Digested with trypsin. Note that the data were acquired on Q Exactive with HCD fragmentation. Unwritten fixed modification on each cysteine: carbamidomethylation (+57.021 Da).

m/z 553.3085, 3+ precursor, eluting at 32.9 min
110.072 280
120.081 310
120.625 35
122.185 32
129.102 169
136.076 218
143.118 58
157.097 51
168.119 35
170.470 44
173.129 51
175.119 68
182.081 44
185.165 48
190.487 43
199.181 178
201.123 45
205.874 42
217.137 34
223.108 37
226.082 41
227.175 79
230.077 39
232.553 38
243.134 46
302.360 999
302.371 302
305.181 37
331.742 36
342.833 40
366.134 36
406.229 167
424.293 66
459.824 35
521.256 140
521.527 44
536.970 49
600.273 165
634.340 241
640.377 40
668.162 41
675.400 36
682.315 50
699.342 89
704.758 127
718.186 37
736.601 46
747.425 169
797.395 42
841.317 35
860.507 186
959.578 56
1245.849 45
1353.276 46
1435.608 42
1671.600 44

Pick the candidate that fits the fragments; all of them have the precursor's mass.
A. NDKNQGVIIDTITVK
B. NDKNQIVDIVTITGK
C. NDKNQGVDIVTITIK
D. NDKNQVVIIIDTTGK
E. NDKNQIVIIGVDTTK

Answer: D, NDKNQVVIIIDTTGK. Matches (b and y ions) = 2 for A, 3 for B, 2 for C, 10 for D and 2 for E.

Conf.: 0.99
Peak assignments: 129.10 y1-H2O | 230.08 b2 | 305.18 y3 | 406.23 y4 | 521.26 y5 | 600.27 b5 | 634.34 y6 | 682.32 b6-NH3 | 699.34 b6 | 747.43 y7 | 860.51 y8 | 959.58 y9